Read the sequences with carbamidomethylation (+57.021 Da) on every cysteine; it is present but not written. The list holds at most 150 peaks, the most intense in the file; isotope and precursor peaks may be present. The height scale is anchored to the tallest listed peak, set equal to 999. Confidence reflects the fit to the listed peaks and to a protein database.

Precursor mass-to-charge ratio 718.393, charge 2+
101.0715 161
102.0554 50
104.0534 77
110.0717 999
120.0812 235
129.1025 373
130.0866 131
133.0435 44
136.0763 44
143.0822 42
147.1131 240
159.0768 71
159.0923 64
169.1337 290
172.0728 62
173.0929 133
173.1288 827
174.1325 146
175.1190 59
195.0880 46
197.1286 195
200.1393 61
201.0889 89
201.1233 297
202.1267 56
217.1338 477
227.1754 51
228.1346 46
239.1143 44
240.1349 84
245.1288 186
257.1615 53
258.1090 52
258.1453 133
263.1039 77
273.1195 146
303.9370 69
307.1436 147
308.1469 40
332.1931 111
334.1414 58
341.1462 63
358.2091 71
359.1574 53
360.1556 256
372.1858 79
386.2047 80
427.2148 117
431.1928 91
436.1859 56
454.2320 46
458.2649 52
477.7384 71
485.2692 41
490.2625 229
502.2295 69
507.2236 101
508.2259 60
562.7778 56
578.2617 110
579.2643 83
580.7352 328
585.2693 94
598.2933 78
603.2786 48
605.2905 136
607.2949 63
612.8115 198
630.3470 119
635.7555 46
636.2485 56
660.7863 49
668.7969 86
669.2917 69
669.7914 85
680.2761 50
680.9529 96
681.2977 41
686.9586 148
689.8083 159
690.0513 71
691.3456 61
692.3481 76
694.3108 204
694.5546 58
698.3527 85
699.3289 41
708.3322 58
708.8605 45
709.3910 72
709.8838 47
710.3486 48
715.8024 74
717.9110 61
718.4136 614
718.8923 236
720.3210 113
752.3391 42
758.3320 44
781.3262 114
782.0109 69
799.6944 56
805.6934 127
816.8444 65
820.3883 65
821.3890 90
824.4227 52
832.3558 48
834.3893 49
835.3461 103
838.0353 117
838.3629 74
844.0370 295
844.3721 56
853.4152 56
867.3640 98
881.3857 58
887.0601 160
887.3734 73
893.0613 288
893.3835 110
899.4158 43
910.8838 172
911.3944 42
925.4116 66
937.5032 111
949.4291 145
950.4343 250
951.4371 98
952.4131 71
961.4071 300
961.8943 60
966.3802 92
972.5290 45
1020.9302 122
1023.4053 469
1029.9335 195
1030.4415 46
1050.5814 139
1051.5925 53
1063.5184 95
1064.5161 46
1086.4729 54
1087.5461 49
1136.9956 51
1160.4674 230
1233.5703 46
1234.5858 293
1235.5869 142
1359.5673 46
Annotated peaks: y1 147.1131; y6 709.3910; y7 824.4227; y8 937.5032; y9 1050.5814; b2 159.0768; b3 273.1195; b4 386.2047; y1-H2O 129.1025; y1-NH3 130.0866; y2-H2O 200.1393; y2-NH3 201.1233; a4 358.2091; p-NH3++ 709.8838; imm(F) 120.0812; y2-NH3 M+1 202.1267; y9 M+1 1051.5925
Candidates, best first:
#1 SANILLDKDFTAK: 0.90
Modifications: none
Cleavages seen: 7 of 12
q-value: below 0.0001
Organism: Mus musculus
Observed mass: 1434.771 Da
Order taken from the database: S1-A2, K8-A12
Likely co-fragmented peptide: TVGNIEELAAECK (2+, m/z 717.35): b3 258.1453; y2 307.1436; b4 372.1858; y3 436.1859; b5 485.2692; y4 507.2236; y5 578.2617; y6 691.3456; y7 820.3883; y8 949.4291

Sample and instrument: Taxon: Mus musculus. Sample conditions: genotype: wild type; health: healthy. The digest was prepared with trypsin. Spectra from Q Exactive HF-X, fragmentation method HCD.